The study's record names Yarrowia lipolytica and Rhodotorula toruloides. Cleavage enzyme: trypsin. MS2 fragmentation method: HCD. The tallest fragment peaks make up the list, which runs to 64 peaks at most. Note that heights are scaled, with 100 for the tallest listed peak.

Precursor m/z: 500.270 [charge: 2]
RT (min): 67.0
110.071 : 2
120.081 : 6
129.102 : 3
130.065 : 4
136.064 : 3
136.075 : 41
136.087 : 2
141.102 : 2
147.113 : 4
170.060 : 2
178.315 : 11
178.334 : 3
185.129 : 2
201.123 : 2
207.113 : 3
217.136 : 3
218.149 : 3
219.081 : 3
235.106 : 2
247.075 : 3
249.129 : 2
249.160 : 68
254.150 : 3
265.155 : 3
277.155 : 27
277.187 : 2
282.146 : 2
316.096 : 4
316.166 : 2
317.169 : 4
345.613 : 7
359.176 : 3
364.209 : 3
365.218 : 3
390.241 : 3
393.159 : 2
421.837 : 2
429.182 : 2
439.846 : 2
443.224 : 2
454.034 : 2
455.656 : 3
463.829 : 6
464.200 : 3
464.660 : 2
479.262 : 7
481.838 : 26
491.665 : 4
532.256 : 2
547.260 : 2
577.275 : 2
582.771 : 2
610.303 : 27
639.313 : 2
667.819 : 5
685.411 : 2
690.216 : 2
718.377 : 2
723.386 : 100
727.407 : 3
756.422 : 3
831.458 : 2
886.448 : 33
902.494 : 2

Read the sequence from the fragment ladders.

The precursor is at m/z 500.270, its charge is 2+, and its neutral mass is 998.525 Da.

y-ion series, C-terminus onward, starting at 19.018 (water plus a proton):
y1 147.113: +128.095 = K
y2 218.149: +71.036 = A
y3 365.218: +147.069 = F
y4 479.262: +114.044 = N
y5 610.303: +131.041 = M
y6 723.386: +113.083 = L/I
y7 886.448: +163.062 = Y
Gap between the last y ion and the whole peptide (MH+): 113.08 = L/I

Reading from the N-terminal end, the b series starts at a proton (1.007):
b2 277.155: +276.148 = a gap that may be L/I + Y (this step gives no order)
b3 390.241: +113.086 = L/I

Match: LYLMNFAK, calculated mass 998.526 Da. The masses do not tell L from I, so that choice is not read from the ladders.

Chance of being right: 99%
Fragment assignments:
| m/z | ion |
|---|---|
| 147.113 | y1 |
| 218.149 | y2 |
| 365.218 | y3 |
| 479.262 | y4 |
| 610.303 | y5 |
| 723.386 | y6 |
| 886.448 | y7 |
| 277.155 | b2 |
| 390.241 | b3 |
| 129.102 | y1-H2O |
| 201.123 | y2-NH3 |
| 249.160 | a2 |
| 359.176 | internal LMN |
| 393.159 | internal MNF |
| 464.200 | internal MNFA |
| 120.081 | immonium F |
| 136.075 | immonium Y |